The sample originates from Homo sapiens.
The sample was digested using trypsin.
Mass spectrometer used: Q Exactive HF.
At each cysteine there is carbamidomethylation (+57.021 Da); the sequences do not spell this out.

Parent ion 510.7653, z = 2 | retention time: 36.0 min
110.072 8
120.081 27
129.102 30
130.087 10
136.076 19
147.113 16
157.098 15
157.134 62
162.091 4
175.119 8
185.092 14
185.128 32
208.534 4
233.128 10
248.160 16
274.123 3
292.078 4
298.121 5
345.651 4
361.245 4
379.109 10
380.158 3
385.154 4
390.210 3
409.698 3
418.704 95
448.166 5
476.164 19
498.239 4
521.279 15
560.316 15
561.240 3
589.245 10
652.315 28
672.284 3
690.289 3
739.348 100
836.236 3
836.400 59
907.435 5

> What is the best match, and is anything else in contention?
IAPSMCITK - secure

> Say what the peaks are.
129.10 y1-H2O, 130.09 y1-NH3, 147.11 y1, 157.10 int(PS-CO), 157.13 a2, 185.09 int(PS), 185.13 b2, 248.16 y2, 274.12 int(CI), 292.08 int(MC), 361.25 y3, 379.11 int(SMC), 409.70 y7-H2O++, 418.70 y7++, 476.16 int(PSMC), 521.28 y4, 589.25 int(PSMCI), 652.32 y5, 739.35 y6, 836.40 y7, 907.44 y8

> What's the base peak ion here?
The identity of the m/z 739.348 peak is y6: the last 6 residues (SMCITK), charge 1+.

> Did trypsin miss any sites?
None present.

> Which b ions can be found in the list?
b2.